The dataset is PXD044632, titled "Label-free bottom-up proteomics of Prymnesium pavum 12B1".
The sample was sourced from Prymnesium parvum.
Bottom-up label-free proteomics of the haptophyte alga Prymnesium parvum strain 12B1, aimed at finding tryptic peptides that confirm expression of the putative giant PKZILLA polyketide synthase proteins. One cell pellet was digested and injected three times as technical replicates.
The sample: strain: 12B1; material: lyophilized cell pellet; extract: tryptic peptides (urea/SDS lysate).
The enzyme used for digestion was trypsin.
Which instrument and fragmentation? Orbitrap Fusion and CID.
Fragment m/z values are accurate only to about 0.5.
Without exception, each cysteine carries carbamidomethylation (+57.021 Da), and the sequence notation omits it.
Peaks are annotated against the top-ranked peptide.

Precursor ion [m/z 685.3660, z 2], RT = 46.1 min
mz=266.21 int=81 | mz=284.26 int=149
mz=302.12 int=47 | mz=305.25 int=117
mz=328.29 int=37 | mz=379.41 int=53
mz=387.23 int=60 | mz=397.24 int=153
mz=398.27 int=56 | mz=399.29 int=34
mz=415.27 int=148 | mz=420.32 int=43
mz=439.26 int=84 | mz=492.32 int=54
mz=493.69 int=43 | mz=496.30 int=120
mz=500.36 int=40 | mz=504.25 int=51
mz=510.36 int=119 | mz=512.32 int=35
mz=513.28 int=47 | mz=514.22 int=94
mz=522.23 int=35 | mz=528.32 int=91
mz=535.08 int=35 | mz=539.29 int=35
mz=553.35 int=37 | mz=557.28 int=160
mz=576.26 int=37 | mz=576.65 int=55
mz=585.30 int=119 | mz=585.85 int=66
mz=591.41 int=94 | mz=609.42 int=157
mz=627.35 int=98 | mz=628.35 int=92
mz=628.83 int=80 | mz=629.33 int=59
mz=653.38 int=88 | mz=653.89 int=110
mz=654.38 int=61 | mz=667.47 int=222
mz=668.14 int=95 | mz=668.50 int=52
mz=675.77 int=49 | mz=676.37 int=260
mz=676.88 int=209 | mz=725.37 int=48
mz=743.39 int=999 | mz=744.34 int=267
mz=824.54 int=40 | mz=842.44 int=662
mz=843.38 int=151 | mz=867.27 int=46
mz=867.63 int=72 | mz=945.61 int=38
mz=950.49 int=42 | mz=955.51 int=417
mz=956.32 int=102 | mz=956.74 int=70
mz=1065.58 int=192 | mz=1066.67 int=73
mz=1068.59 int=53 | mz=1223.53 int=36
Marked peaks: 305.25 y3 +GTK; 420.32 y4 +D; 557.28 y5 +H; 743.39 y7 +GE; 842.44 y8 +V; 955.51 y9 +L; 1068.59 y10 +I; 585.30 y11(2+) +T; 628.83 y12(2+) +S; 302.12 b3 +LST; 415.27 b4 +I; 528.32 b5 +L; 627.35 b6 +V; 950.49 b9 +GEH; 1065.58 b10 +D; 1223.53 b12 +GT; 539.29 y5-H2O; 725.37 y7-H2O; 824.54 y8-H2O; 284.26 b3-H2O; 397.24 b4-H2O; 510.36 b5-H2O; 609.42 b6-H2O; 387.23 a4; 500.36 a5; 676.37 prec-H2O(2+); 744.34 y7 M+1; 843.38 y8 M+1; 956.32 y9 M+1; 1066.67 b10 M+1
ID: LSTILVGEHDGTK, probability 99%
Mods: none | Chemical formula: C59H100N16O21 | Precursor error: -5.4 ppm | Share of listed intensity explained: 67% | Bonds covered: 10 of 12 | Protein: Electron transfer flavoprotein subunit alpha (AB1Y20_009893, A0AB34K792) | Residues: 10-22 | Specificity: one end was not made by the enzyme